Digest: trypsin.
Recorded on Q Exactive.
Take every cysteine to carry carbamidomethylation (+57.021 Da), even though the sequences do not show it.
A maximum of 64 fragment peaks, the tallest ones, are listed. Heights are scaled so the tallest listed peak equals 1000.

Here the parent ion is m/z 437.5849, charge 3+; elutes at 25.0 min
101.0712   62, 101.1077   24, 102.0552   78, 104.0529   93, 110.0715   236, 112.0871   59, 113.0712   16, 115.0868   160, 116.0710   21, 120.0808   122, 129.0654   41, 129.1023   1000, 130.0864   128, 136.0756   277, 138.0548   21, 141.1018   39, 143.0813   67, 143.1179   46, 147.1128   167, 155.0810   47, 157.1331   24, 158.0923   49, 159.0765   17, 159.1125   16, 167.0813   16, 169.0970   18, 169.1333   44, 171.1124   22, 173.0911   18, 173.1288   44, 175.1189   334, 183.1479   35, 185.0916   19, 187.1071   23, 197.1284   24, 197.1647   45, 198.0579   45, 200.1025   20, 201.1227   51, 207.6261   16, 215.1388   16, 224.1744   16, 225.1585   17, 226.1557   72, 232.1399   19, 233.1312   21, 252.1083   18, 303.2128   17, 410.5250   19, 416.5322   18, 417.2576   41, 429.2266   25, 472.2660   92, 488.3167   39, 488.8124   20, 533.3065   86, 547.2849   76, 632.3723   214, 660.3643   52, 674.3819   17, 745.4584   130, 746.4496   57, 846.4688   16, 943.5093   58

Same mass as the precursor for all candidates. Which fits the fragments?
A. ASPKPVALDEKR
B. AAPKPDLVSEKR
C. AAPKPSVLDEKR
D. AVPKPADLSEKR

C, AAPKPSVLDEKR. Totals of matched b and y ions: 5 for A, 6 for B, 8 for C and 4 for D.

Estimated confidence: very strong
Peak assignments:
| m/z | ion |
|---|---|
| 175.12 | y1 |
| 303.21 | y2 |
| 547.28 | y4 |
| 660.36 | y5 |
| 846.47 | y7 |
| 943.51 | y8 |
| 472.27 | y8 2+ |
| 143.08 | b2 |
| 158.09 | y1-NH3 |
| 207.63 | y3-H2O 2+ |
| 746.45 | b8-H2O |
| 115.09 | a2 |
| 101.11 | immonium K |
| 102.06 | immonium E |
| 112.09 | immonium R-NH3 |